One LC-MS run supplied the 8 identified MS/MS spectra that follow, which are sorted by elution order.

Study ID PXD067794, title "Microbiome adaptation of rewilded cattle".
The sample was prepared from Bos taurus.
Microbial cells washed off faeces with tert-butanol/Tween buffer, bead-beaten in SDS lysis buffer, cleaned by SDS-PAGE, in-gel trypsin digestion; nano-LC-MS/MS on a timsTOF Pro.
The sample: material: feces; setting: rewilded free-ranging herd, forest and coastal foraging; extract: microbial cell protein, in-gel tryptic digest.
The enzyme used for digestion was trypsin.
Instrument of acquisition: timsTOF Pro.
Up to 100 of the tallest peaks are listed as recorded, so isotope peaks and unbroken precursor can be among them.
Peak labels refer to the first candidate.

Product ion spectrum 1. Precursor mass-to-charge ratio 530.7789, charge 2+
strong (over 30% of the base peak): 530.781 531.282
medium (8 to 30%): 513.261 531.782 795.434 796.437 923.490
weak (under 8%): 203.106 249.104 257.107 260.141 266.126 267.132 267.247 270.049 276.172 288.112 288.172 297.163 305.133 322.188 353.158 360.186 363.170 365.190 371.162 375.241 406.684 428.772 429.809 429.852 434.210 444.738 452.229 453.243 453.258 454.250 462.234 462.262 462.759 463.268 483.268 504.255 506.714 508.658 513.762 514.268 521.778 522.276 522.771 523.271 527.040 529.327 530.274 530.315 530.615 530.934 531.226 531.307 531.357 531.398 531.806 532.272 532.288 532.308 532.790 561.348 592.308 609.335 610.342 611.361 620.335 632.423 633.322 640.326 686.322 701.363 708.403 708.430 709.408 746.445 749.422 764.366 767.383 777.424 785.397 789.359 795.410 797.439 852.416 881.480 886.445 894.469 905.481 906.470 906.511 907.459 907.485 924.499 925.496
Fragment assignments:
y(2) 276.172
y(3) 375.241
y(4) 462.262
y(5) 609.335
y(6) 708.403
y(7) 795.434
y(8) 923.490
b(2) 266.126
b(3) 353.158
b(4) 452.229
b(6) 686.322
b(7) 785.397
b(8) 886.445
y(5)-NH3 592.308
y(7)-H2O 777.424
y(8)-H2O 905.481
y(8)-NH3 906.470
y(8)-H2O²⁺ 453.243
b(2)-NH3 249.104
b(4)-H2O 434.210
b(7)-H2O 767.383
prec-H2O²⁺ 521.778
prec²⁺ 530.781
int(QSVF) 462.234
b(2) isotope 267.132
y(4) isotope 463.268
prec-H2O²⁺ isotope 522.276
prec²⁺ isotope 531.282
y(5) isotope 610.342
y(6) isotope 709.408
y(7) isotope 796.437
y(7) 2nd isotope 797.439
y(8) isotope 924.499
y(8) 2nd isotope 925.496
Proposed sequence: HQSVFSVTR
Estimated probability: 0.99
Could also be: nothing close

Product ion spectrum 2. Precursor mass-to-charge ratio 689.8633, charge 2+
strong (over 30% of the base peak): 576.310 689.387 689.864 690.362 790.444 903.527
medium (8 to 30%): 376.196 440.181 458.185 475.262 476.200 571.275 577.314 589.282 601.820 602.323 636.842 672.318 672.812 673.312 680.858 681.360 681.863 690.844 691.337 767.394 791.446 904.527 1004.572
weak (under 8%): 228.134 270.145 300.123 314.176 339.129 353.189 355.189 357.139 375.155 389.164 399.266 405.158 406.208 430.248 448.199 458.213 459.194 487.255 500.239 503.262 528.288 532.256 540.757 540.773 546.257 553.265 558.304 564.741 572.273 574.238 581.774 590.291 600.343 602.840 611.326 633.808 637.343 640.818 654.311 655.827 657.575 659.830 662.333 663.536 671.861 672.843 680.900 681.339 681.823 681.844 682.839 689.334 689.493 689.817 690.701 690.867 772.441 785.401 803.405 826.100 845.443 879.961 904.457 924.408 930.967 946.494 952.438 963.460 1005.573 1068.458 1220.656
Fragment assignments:
y(3) 376.196
y(4) 475.262
y(5) 576.310
y(7) 790.444
y(8) 903.527
y(9) 1004.572
y(11) 1220.656
b(4) 375.155
b(5) 476.200
b(6) 589.282
b(8) 803.405
b(9) 904.457
y(5)-H2O 558.304
y(7)-H2O 772.441
y(11)-H2O²⁺ 601.820
b(4)-H2O 357.139
b(5)-H2O 458.185
b(6)-H2O 571.275
b(7)-H2O 672.318
b(8)-H2O 785.401
prec-H2O²⁺ 680.858
prec-NH3²⁺ 681.339
prec²⁺ 689.864
b(6)-H2O isotope 572.273
y(5) isotope 577.314
y(11)-H2O²⁺ isotope 602.323
prec-H2O²⁺ isotope 681.360
prec-NH3²⁺ isotope 681.844
prec-H2O²⁺ 2nd isotope 681.863
y(7) isotope 791.446
y(8) isotope 904.527
y(9) isotope 1005.573
Proposed sequence: ASSETLTITVNSR
Estimated probability: 0.99
Could also be: nothing close

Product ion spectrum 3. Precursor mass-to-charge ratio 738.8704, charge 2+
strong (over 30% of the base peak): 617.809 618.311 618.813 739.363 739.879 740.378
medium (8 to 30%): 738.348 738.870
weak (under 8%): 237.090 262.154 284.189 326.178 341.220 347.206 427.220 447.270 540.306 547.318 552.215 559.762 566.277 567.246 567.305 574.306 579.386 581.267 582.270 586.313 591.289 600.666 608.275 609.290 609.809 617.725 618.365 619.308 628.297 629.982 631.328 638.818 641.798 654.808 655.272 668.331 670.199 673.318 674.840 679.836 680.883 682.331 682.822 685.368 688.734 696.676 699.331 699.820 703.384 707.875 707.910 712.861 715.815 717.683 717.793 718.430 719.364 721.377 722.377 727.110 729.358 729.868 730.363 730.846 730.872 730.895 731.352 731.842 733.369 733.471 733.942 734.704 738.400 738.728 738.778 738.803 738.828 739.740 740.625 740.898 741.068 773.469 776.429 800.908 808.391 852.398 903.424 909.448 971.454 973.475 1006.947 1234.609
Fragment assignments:
y(2) 262.154
y(5) 581.267
y(7) 808.391
y(8) 909.448
y(11) 1234.609
y(11)²⁺ 617.809
y(12)²⁺ 682.331
y(11)-NH3²⁺ 609.290
y(12)-H2O²⁺ 673.318
prec-NH3²⁺ 730.363
prec²⁺ 738.870
int(PDLT) 427.220
y(5) isotope 582.270
y(11)²⁺ isotope 618.311
y(11)²⁺ 2nd isotope 618.813
Proposed sequence: LEPDLTNLM[+15.9949]ATSR
Estimated probability: 0.85
Could also be: something unlisted, probability 0.15

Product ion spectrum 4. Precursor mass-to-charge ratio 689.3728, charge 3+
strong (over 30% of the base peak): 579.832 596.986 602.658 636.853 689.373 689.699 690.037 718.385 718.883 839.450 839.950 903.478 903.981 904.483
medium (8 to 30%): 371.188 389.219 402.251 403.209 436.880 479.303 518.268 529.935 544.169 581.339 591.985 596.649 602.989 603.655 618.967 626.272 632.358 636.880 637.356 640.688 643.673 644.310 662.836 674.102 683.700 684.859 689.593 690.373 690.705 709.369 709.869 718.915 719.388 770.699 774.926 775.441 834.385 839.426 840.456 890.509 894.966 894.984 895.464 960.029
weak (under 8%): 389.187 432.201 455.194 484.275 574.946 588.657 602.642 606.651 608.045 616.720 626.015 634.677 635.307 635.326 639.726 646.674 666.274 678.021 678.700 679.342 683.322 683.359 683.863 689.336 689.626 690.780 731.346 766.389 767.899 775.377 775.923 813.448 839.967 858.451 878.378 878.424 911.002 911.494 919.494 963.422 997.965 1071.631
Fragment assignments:
y(3) 402.251
y(8)²⁺ 479.303
y(9) 1071.631
y(10)²⁺ 579.832
y(11)²⁺ 636.853
y(12)²⁺ 718.385
y(13)²⁺ 774.926
y(14)²⁺ 839.450
y(15)²⁺ 903.478
y(15)³⁺ 602.658
y(16)²⁺ 960.029
b(3) 389.219
b(4) 518.268
y(12)-H2O²⁺ 709.369
y(12)-NH3²⁺ 709.869
y(15)-NH3²⁺ 894.966
prec-H2O³⁺ 683.359
prec³⁺ 689.373
int(LQEI) 484.275
y(15)³⁺ isotope 602.989
y(11)²⁺ isotope 637.356
y(12)²⁺ isotope 718.883
y(12)²⁺ 2nd isotope 719.388
y(14)²⁺ isotope 839.950
y(14)²⁺ 2nd isotope 840.456
y(15)-NH3²⁺ isotope 895.464
y(15)²⁺ isotope 903.981
y(15)²⁺ 2nd isotope 904.483
Proposed sequence: FLQEIYNSNSQKIVNLR
Estimated probability: 0.99
Could also be: nothing close

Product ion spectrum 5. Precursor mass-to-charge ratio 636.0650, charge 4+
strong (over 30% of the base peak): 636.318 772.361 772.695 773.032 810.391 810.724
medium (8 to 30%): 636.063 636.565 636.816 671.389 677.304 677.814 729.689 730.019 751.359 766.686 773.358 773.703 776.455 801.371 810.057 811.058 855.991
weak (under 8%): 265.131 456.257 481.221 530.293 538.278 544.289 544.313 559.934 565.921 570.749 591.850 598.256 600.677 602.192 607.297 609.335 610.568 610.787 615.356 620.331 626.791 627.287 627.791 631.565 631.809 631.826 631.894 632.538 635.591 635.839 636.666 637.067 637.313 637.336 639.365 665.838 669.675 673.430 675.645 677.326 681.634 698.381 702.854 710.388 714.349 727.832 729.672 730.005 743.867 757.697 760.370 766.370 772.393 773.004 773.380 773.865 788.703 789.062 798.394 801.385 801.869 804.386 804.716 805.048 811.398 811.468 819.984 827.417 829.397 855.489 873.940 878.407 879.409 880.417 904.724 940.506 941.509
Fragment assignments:
y(5) 620.331
y(7) 878.407
y(10)²⁺ 626.791
y(11)²⁺ 677.304
y(12)²⁺ 727.832
y(13)²⁺ 801.371
y(19)³⁺ 772.361
y(20)³⁺ 810.057
b(7) 811.468
b(8) 940.506
b(9)²⁺ 544.289
b(5)-H2O 609.335
prec-H2O⁴⁺ 631.565
prec-NH3⁴⁺ 631.809
prec⁴⁺ 636.063
int(DRIA) 456.257
y(10)²⁺ isotope 627.287
y(10)²⁺ 2nd isotope 627.791
prec⁴⁺ isotope 636.318
prec⁴⁺ 2nd isotope 636.565
prec⁴⁺ 3rd isotope 636.816
y(19)³⁺ isotope 772.695
y(19)³⁺ 2nd isotope 773.032
y(13)²⁺ isotope 801.869
y(20)³⁺ isotope 810.391
y(20)³⁺ 2nd isotope 810.724
y(20)³⁺ 3rd isotope 811.058
y(7) isotope 879.409
Proposed sequence: LLEDRIAEFTTNLM[+15.9949]EEEEKSK
Estimated probability: 0.99
Could also be: nothing close

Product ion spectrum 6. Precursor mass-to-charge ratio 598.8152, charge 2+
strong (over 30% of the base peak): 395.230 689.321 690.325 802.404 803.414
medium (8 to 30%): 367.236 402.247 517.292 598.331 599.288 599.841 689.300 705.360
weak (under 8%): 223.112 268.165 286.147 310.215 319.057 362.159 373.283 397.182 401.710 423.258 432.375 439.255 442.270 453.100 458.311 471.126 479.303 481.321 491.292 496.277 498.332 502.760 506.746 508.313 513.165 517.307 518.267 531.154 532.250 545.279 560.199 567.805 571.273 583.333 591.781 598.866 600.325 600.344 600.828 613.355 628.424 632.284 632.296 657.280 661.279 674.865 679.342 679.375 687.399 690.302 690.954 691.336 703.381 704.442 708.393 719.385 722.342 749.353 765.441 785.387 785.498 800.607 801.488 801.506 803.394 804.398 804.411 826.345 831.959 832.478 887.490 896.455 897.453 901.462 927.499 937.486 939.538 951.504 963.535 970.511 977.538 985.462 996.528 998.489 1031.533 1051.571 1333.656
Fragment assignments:
y(3) 402.247
y(5) 632.296
y(6) 689.321
y(7) 802.404
y(7)²⁺ 401.710
y(8) 901.462
b(4) 395.230
b(5) 508.313
y(7)-NH3 785.387
b(5)-NH3 491.292
a(3) 268.165
a(4) 367.236
y(6) isotope 690.325
y(7) isotope 803.414
y(7) 2nd isotope 804.411
Proposed sequence: [-17.0265]-QLAVIGDDINR
Estimated probability: 0.90
Could also be: nothing close

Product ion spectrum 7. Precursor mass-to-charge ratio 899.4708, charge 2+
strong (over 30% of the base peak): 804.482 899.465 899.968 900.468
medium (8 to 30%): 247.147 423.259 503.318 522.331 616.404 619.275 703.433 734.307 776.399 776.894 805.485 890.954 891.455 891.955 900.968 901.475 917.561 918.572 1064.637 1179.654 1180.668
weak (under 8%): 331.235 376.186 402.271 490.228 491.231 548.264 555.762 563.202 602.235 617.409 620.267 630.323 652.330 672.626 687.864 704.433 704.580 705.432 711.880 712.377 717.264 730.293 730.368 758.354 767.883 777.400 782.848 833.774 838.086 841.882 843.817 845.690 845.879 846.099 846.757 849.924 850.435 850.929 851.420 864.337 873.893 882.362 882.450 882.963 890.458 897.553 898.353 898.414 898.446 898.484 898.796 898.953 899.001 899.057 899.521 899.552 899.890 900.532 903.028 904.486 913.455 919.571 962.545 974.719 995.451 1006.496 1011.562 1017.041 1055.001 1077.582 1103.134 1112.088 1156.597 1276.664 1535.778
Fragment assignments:
y(3) 331.235
y(4) 402.271
y(5) 503.318
y(6) 616.404
y(7) 703.433
y(8) 804.482
y(9) 917.561
y(10) 1064.637
y(11) 1179.654
y(13)²⁺ 711.880
y(14)²⁺ 776.399
y(15)²⁺ 849.924
b(2) 247.147
b(3) 376.186
b(4) 490.228
b(5) 619.275
b(6) 734.307
y(14)-NH3²⁺ 767.883
b(5)-NH3 602.235
b(6)-NH3 717.264
b(7)-NH3 864.337
prec-H2O²⁺ 890.458
prec-NH3²⁺ 890.954
prec²⁺ 899.465
b(4) isotope 491.231
y(6) isotope 617.409
y(7) isotope 704.433
y(7) 2nd isotope 705.432
y(13)²⁺ isotope 712.377
y(14)²⁺ isotope 776.894
y(14)²⁺ 2nd isotope 777.400
y(8) isotope 805.485
prec-NH3²⁺ isotope 891.455
prec-NH3²⁺ 2nd isotope 891.955
y(9) isotope 918.572
y(9) 2nd isotope 919.571
y(11) isotope 1180.668
Proposed sequence: VFENEDFLTSLTALAK
Estimated probability: 0.99
Could also be: nothing close

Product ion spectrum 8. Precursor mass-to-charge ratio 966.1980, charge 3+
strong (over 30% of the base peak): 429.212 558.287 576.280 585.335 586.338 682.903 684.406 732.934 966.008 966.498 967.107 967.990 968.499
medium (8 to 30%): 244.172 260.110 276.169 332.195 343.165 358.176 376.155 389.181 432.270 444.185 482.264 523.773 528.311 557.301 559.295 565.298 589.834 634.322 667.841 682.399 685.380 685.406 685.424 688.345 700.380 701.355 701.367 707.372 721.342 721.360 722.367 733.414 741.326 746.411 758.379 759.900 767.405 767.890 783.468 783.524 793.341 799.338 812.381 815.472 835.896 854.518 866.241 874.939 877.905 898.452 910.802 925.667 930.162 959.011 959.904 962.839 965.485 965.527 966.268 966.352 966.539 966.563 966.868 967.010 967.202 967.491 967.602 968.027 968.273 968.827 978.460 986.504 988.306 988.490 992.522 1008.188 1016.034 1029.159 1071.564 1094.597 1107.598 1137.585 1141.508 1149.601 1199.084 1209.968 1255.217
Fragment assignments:
y(4) 332.195
y(6) 528.311
y(7) 585.335
y(8) 684.406
y(9) 783.468
y(10) 854.518
y(15)²⁺ 682.399
y(16)²⁺ 732.934
y(7) isotope 586.338
y(15)²⁺ isotope 682.903
y(8) isotope 685.406
Proposed sequence: ASETPTLQGLSFTVTPGELLAVVGPVGAGK
Estimated probability: 0.90
Could also be: nothing close